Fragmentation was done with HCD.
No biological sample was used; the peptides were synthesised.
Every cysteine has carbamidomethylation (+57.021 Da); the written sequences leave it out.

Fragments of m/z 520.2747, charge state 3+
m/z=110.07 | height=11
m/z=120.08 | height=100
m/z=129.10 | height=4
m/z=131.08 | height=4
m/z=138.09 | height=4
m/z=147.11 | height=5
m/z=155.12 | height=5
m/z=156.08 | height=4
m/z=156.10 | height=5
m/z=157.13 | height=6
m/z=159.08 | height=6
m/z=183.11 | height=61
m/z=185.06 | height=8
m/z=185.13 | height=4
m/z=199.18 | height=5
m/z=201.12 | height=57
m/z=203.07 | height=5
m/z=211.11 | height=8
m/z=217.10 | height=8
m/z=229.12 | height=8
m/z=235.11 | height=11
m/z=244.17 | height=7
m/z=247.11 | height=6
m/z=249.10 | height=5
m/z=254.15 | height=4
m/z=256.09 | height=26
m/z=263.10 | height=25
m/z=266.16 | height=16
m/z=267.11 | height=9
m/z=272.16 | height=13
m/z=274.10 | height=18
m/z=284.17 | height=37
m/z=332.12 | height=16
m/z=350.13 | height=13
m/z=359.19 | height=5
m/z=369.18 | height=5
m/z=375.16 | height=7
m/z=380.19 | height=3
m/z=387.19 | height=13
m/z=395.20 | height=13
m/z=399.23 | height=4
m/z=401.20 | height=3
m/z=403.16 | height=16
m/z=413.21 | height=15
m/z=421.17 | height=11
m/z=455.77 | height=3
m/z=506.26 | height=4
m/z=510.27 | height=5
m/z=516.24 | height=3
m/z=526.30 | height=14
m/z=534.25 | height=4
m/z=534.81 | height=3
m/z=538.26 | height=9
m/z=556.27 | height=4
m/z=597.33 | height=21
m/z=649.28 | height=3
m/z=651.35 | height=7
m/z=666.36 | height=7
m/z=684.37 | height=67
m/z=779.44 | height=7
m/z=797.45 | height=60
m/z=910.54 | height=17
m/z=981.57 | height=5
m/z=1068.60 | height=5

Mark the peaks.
{"imm H": 110.07, "imm F": 120.08, "y(1)-H2O": 129.10, "SA-CO internal": 131.08, "y(1)": 147.11, "AI-CO internal": 157.13, "SA internal": 159.08, "DS-H2O internal": 185.06, "AI internal": 185.13, "a(2)": 201.12, "DS internal": 203.07, "b(2)-H2O": 211.11, "b(2)": 229.12, "FD-CO internal": 235.11, "EH-H2O internal": 249.10, "SAI-H2O internal": 254.15, "DSA-H2O internal": 256.09, "FD internal": 263.10, "y(2)-H2O": 266.16, "EH internal": 267.11, "SAI internal": 272.16, "DSA internal": 274.10, "y(2)": 284.17, "FDS-H2O internal": 332.12, "FDS internal": 350.13, "IEH internal": 380.19, "DSAI internal": 387.19, "y(3)-H2O": 395.20, "y(7)++": 399.23, "SAIE internal": 401.20, "y(3)": 413.21, "FDSA internal": 421.17, "y(8)++": 455.77, "y(4)": 526.30, "y(10)++": 534.81, "y(5)": 597.33, "b(6)": 649.28, "y(6)-H2O": 666.36, "y(6)": 684.37, "y(7)-H2O": 779.44, "y(7)": 797.45, "y(8)": 910.54, "y(9)": 981.57, "y(10)": 1068.60}

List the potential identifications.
{"EVFDSAILSAIEHK": "secure, 99%"}

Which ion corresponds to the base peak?
The identity of the m/z 120.08 peak is imm F: the immonium ion of phenylalanine.

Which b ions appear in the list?
b2 and b6.

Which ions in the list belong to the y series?
y1, y2, y3, y4, y5, y6, y7, y8, y9 and y10.

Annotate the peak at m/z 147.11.
m/z 147.11, ion y(1), the last residue (K), charge 1+.